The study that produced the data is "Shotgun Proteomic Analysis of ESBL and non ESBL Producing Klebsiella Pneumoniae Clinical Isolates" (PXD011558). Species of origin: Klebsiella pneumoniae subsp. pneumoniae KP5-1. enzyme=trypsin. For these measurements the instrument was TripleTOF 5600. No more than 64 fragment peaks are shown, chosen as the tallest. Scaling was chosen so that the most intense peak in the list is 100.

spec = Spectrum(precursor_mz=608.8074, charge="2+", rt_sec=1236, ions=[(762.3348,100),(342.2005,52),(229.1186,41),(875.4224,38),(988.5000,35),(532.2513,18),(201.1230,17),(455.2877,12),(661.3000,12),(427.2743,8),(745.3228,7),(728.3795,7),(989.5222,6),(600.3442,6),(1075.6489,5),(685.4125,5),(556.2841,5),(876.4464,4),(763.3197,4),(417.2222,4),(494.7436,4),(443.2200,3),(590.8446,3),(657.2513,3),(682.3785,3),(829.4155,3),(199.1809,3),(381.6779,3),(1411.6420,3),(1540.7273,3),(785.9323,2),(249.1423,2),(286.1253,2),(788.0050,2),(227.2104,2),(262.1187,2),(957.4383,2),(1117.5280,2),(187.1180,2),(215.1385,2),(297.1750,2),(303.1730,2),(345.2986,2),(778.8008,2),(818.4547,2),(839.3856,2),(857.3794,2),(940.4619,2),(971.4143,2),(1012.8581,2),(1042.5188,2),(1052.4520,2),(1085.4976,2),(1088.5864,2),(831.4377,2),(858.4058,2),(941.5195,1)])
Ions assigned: y6 (762.3348), b3 (342.2005), b2 (229.1186), y7 (875.4224), y8 (988.5000), y4 (532.2513), a2 (201.1230), b4 (455.2877), y5 (661.3000), y6-NH3 (745.3228), y3 (417.2222), y8++ (494.7436), y6++ (381.6779), y9 (1117.5280), IT internal (215.1385), y2 (303.1730), y7-H2O (857.3794), b9 (1042.5188), y7-NH3 (858.4058)
Possible identities: {"VELITEDNQR": "tentative", "VEIITEDNQR": "tentative"}
Precursor neutral mass: 1215.600 Da